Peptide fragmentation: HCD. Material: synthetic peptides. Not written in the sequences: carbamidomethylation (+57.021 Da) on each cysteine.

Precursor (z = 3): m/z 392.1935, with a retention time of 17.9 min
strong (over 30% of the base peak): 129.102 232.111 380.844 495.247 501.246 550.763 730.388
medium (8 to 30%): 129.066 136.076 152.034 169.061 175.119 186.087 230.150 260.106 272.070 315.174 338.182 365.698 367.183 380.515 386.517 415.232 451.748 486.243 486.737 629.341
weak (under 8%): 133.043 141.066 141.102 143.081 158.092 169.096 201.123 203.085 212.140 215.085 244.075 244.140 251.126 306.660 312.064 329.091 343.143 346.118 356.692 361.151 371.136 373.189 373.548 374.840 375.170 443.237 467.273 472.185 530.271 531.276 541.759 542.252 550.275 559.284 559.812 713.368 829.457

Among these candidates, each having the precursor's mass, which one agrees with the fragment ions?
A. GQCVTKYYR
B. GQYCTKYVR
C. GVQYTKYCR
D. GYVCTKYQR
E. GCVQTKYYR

Option: A; peptide: GQCVTKYYR.

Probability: 99%
Identified fragments:
* 133.043 = immonium C(cam)
* 136.076 = immonium Y
* 158.092 = a2
* 169.061 = b2-NH3
* 175.119 = y1
* 186.087 = b2
* 201.123 = int. VT
* 212.140 = int. TK-H2O
* 230.150 = int. TK
* 232.111 = int. CV-CO
* 251.126 = y3++
* 260.106 = int. CV
* 306.660 = y4-NH3++
* 315.174 = y4++
* 329.091 = b3-NH3
* 338.182 = y2
* 343.143 = int. CVT-H2O
* 346.118 = b3
* 356.692 = y5-H2O++
* 361.151 = int. CVT
* 365.698 = y5++
* 373.189 = y8+++
* 386.517 = prec-NH3+++
* 415.232 = y6++
* 486.243 = y7-H2O++
* 486.737 = y7-NH3++
* 495.247 = y7++
* 501.246 = y3
* 550.275 = y8-H2O++
* 550.763 = y8-NH3++
* 629.341 = y4
* 713.368 = y5-NH3
* 730.388 = y5
* 829.457 = y6